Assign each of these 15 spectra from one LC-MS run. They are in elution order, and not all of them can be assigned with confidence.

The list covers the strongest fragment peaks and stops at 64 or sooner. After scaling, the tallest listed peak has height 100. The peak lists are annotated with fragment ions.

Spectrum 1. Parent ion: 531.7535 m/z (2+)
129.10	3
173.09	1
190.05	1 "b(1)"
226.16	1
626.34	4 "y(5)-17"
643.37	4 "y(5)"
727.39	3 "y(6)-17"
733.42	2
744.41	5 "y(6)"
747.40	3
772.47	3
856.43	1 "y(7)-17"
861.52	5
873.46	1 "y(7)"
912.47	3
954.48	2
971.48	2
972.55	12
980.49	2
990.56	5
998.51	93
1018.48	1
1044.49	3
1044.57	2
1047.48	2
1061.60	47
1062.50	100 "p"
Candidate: (+42.01)-M(+15.99)ETPSQRR
Confidence: 85%

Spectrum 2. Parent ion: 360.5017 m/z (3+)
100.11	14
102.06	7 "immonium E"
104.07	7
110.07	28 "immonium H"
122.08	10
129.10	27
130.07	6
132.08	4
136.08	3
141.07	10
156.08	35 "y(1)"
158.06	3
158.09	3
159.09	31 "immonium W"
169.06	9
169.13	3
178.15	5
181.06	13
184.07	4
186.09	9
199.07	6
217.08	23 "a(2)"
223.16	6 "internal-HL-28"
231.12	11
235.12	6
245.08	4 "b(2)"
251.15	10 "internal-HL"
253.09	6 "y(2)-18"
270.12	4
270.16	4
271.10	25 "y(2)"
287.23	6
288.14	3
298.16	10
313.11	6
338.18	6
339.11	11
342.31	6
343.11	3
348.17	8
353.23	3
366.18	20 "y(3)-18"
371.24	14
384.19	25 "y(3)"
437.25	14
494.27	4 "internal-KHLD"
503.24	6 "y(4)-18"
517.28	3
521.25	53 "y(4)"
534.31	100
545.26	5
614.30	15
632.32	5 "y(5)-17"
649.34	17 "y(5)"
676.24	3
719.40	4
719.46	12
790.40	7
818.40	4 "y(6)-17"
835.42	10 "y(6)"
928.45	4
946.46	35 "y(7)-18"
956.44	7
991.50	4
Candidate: DEWKHLDH
Confidence: 99%

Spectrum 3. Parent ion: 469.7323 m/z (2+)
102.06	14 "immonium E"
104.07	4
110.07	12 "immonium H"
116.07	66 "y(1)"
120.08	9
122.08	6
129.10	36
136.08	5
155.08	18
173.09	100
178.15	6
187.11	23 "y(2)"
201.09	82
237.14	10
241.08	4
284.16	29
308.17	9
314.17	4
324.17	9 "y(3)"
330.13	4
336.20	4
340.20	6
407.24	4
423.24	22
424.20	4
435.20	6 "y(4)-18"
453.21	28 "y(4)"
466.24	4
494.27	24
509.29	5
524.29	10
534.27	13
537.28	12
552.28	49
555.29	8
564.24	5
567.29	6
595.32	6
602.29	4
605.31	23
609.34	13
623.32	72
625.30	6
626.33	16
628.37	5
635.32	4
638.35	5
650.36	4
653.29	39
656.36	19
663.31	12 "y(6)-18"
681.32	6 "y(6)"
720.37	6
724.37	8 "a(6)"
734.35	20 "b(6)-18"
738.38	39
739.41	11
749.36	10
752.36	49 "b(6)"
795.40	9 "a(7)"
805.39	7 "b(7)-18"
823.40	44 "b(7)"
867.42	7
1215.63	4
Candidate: KEIDEHAP
Confidence: 95%

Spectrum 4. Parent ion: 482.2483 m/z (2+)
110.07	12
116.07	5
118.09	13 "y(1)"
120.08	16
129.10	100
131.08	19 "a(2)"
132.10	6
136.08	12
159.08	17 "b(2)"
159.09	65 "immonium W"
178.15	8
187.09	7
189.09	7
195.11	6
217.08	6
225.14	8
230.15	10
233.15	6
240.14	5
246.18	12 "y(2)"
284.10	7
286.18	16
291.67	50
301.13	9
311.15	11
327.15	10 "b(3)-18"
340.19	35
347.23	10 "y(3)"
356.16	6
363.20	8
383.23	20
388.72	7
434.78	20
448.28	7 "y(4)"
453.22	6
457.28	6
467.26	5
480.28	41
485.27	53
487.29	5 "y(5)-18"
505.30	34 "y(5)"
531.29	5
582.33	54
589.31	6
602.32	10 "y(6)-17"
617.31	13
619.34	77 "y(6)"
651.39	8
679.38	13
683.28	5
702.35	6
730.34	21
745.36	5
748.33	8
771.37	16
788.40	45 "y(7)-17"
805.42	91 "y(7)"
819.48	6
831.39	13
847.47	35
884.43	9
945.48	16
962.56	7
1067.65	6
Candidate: GTWNGTTKV
Confidence: 99%

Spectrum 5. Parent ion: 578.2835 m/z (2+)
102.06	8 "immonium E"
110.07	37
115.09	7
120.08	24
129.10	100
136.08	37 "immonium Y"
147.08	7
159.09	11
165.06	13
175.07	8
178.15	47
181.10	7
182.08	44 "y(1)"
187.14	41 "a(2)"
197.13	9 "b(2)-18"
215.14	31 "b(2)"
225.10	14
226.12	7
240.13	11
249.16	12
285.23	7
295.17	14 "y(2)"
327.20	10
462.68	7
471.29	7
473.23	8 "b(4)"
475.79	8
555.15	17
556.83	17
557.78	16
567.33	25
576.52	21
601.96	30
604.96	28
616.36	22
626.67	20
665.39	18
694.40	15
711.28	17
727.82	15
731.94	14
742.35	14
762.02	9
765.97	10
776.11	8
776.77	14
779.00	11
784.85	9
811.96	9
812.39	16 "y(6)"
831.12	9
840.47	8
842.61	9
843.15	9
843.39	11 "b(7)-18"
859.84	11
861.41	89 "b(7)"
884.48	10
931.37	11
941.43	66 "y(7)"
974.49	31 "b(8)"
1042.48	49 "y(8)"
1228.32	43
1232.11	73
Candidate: LTEEKMELY
Confidence: 98%

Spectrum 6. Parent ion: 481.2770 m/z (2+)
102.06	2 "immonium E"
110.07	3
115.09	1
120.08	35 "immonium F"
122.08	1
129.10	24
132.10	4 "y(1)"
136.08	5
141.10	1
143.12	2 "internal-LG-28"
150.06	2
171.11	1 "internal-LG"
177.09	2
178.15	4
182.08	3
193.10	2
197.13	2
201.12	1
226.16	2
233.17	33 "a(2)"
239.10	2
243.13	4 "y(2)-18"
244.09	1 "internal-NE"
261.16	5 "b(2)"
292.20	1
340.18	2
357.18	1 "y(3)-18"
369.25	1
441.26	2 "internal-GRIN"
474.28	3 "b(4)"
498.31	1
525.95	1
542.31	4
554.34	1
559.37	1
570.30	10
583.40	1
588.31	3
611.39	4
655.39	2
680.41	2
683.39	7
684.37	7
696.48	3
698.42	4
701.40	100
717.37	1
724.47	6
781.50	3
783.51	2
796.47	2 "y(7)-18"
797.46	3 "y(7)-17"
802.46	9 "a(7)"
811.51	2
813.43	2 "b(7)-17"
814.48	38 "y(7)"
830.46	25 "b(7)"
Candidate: FLGRINEI
Confidence: 95%

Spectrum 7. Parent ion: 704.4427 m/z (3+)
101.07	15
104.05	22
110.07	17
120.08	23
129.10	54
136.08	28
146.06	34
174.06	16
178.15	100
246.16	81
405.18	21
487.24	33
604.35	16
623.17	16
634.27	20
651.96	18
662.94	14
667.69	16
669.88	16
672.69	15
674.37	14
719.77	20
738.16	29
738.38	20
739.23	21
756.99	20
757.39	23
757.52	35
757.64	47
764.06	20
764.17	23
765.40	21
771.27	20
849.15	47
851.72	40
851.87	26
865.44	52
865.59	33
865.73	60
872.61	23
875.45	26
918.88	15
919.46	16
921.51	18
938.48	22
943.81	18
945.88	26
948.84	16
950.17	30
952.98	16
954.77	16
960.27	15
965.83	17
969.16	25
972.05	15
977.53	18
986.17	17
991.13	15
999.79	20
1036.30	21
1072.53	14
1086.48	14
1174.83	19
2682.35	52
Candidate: no confident match

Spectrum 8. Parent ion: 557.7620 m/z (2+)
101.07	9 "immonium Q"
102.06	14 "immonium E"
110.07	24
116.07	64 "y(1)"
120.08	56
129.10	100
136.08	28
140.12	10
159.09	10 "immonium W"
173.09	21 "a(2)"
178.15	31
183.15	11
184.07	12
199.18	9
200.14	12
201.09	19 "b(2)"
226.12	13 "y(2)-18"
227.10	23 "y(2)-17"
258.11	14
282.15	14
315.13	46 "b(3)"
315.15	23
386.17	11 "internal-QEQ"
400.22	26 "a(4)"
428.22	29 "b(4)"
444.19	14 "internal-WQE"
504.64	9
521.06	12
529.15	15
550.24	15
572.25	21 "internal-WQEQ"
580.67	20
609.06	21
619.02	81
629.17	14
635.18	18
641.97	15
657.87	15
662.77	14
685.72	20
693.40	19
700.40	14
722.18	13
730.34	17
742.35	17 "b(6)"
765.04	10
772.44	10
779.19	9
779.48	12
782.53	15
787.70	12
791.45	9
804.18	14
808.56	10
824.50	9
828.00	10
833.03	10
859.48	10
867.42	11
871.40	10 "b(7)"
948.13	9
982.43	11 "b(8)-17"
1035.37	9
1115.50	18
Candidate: AENIWQEQP
Confidence: 95%

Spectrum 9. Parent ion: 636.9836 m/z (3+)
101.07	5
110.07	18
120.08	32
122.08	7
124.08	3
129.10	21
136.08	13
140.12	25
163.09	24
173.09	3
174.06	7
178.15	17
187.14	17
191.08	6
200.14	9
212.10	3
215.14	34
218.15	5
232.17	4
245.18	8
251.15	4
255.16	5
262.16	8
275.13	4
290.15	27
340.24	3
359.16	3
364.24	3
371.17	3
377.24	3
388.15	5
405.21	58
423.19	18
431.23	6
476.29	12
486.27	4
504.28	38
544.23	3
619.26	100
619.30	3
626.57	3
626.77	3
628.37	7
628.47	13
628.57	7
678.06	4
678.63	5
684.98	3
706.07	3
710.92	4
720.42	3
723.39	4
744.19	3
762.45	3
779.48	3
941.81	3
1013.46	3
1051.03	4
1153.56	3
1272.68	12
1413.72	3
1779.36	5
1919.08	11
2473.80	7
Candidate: no confident match

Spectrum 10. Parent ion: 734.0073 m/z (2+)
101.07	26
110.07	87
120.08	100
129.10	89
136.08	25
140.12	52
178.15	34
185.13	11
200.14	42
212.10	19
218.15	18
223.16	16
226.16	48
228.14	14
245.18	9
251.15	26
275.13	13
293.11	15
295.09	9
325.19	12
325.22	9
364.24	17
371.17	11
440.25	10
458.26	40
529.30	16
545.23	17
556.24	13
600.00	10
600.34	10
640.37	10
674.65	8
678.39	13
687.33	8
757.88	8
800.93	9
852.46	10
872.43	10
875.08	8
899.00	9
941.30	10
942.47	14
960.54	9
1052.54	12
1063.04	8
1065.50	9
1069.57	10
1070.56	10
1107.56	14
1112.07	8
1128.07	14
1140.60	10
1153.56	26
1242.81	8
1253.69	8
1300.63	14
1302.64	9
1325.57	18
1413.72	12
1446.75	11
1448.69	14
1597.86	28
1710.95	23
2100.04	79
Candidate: unidentified

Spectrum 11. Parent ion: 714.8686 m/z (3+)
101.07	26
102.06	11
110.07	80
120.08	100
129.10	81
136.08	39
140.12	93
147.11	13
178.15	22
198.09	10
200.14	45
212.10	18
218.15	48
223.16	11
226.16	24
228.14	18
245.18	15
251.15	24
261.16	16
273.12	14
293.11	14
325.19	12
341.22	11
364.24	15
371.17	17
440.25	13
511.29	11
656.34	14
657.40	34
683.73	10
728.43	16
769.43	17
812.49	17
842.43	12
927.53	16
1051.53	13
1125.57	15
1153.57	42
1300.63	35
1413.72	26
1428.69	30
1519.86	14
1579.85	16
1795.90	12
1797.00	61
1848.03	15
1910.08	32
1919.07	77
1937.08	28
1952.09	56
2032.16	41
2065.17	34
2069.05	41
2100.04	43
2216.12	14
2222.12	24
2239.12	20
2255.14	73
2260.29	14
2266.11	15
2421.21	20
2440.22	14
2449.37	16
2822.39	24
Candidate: no reliable match

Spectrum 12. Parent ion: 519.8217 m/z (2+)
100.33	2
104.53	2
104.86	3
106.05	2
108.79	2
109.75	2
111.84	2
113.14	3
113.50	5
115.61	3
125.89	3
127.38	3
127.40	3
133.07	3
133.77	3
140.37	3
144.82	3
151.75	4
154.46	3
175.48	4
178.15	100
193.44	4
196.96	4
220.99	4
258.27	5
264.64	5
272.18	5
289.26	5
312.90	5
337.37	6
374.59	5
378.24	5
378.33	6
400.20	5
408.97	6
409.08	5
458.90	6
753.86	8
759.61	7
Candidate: not identified

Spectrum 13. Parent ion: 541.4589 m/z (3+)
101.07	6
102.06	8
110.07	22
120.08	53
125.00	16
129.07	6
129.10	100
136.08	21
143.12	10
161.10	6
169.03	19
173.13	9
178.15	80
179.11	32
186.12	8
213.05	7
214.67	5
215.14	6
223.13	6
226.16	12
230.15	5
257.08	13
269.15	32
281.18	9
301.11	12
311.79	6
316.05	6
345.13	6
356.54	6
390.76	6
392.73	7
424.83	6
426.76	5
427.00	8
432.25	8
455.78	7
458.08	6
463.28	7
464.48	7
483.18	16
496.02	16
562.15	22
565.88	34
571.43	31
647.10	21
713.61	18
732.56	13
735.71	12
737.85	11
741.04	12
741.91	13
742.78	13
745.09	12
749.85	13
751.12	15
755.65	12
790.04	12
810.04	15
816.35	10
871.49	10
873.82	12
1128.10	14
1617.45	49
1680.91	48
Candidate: unidentified

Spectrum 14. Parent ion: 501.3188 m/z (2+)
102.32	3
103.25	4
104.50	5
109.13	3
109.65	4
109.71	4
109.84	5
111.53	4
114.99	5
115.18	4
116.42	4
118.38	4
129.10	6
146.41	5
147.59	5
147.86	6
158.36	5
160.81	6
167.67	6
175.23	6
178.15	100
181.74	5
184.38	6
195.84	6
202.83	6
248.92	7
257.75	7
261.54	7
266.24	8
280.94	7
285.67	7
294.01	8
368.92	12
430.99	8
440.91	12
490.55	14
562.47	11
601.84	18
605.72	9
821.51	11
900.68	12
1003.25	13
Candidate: none found

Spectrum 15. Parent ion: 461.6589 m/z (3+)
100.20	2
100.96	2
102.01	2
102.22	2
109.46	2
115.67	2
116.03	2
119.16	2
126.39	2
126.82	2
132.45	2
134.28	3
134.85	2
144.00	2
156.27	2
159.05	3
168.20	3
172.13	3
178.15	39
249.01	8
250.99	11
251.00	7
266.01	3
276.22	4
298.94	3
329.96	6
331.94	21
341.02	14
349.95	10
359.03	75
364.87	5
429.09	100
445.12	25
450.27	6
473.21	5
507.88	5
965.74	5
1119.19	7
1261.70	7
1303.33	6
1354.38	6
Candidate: unknown

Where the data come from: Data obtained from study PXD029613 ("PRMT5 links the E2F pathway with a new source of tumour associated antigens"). The material is from Homo sapiens. HLA class I complexes immunoprecipitated with W6/32 antibody, eluted with acetic acid, peptides separated on ProSwift RP-1S into two pooled fractions (even/odd), label-free, Orbitrap Fusion Lumos. The sample: strain: HCT116; material: colon cancer cells. Sample preparation did not include digestion with a protease. Note that the instrument was Orbitrap Fusion Lumos.